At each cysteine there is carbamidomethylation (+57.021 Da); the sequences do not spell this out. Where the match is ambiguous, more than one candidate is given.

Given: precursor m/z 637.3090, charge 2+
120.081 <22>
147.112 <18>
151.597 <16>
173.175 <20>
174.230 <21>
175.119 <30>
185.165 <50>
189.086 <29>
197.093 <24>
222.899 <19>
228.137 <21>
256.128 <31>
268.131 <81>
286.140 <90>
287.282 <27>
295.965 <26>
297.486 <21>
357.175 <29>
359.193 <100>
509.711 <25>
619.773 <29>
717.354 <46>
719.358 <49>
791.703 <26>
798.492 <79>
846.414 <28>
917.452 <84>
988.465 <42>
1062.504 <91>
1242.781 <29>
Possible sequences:
1) (ac)-ATAAAEMNLPDK (confidence 99%)
Mods: acetylation on the N-terminus
Molecular formula: C53H88N14O20S
Calculated mass: 1272.6020 Da
Precursor mass error: +1.1 ppm
Matched intensity: 45%
Bond coverage: 6 of 11
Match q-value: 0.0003
Protein match: non-specific serine/threonine protein kinase (LOC113505114, A0A7E5WT24)
Protein's organism: Trichoplusia ni
Neutral mass: 1272.603 Da
Assigned peaks:
ion	m/z
y1	147.112
b2-H2O	197.093
b3-H2O	268.131
b3	286.140
b4	357.175
y3	359.193
y6	717.354
y7	846.414
y8	917.452
y9	988.465

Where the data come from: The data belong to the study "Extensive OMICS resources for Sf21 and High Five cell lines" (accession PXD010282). The study covers Spodoptera frugiperda and Trichoplusia ni. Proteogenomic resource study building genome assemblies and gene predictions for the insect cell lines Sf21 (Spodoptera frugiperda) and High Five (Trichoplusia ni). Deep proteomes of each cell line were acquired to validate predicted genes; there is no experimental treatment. The sample: strain: High Five; material: cells; extract: tryptic peptides, high pH reversed-phase prefractionated; method: MaxQuant Andromeda peak list, HCD FTMS. Digested with trypsin. Multiply charged fragments may be listed at their singly charged m/z, since the data were charge-deconvoluted.